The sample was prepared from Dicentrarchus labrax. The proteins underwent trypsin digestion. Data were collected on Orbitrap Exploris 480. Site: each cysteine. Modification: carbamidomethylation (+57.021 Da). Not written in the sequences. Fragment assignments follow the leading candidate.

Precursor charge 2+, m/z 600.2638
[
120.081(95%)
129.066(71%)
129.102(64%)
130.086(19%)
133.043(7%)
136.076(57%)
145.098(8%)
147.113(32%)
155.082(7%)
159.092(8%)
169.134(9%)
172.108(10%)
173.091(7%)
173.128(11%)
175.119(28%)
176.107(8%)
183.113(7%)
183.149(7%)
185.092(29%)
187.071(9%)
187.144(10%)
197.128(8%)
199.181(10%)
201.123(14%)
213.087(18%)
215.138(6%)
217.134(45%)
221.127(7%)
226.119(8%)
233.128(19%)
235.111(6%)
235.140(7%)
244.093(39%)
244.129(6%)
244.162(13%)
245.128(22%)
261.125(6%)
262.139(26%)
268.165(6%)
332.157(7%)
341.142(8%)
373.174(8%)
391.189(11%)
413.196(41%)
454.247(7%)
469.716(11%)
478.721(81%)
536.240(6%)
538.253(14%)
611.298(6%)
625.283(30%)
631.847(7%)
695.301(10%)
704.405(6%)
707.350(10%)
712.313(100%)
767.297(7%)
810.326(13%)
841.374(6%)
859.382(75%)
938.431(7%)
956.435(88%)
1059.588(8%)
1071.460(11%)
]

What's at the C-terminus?
Lysine, written K.

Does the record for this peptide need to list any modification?
No, nothing to report.

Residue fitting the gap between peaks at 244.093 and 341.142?
The residue matching the gap of 97.049 is proline (P), residue mass 97.053.

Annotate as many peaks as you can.
y1+ = 147.113, y2+ = 262.139, y4+ = 538.253, y5+ = 625.283, y6+ = 712.313, y7+ = 859.382, y8+ = 956.435, y8++ = 478.721, y9+ = 1071.460, y9++ = 536.240, b2+ = 129.066, b3+ = 244.093, b4+ = 341.142, y1-H2O+ = 129.102, y1-NH3+ = 130.086, y2-H2O+ = 244.129, y3-H2O+ = 373.174, y7-H2O+ = 841.374, y8-H2O+ = 938.431, y8-H2O++ = 469.716, int(DP-CO) = 185.092, int(AD) = 187.071, int(DP) = 213.087, int(PF-CO) = 217.134, int(PF) = 245.128, int(PFSSFE) = 695.301, F immonium = 120.081

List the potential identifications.
- GADPFSSFEDK, firm, 99%

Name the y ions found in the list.
y1, y2, y4, y5, y6, y7, y8 and y9.

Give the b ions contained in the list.
b2, b3 and b4.

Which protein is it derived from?
trypsin (A0A8C4NXA2), residues 214 to 224 (not unique: other genes encoding it, 1).